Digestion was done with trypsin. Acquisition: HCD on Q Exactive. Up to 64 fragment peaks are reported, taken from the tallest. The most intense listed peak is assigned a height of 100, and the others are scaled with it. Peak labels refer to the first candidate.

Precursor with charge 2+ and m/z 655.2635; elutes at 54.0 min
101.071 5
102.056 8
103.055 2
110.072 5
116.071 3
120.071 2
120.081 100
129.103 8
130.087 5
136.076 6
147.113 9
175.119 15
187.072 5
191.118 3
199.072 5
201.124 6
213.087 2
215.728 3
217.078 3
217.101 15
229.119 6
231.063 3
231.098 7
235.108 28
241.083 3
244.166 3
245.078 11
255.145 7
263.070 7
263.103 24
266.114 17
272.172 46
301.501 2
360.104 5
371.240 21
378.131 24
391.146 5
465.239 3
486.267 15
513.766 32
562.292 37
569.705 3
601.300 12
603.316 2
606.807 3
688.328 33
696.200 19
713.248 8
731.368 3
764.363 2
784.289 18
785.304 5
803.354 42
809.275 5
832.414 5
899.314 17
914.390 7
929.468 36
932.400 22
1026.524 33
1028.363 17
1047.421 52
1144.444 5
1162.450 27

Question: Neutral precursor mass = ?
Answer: Neutral mass = 2 × (m/z − 1.00728) = 1308.512 Da.

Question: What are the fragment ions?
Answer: immonium F = 120.081, y9 = 1047.421, y2 = 272.172, y7 = 803.354, y6 = 688.328, a2 = 235.108, y10 = 1162.450, b3 = 378.131, b2 = 263.103, y8 = 932.400, y3 = 371.240, y4 = 486.267, y1 = 175.119, y5 = 601.300, int(DE) = 245.078, immonium E = 102.056, y2-NH3 = 255.145, y8-H2O = 914.390, y10-H2O = 1144.444, int(DDE) = 360.104, int(DD) = 231.063

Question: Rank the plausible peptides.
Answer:
1. FDDEDSDDVPR, almost certain, 99%

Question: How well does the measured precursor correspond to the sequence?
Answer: We calculate m/z 655.2626, so the error is +1.4 ppm.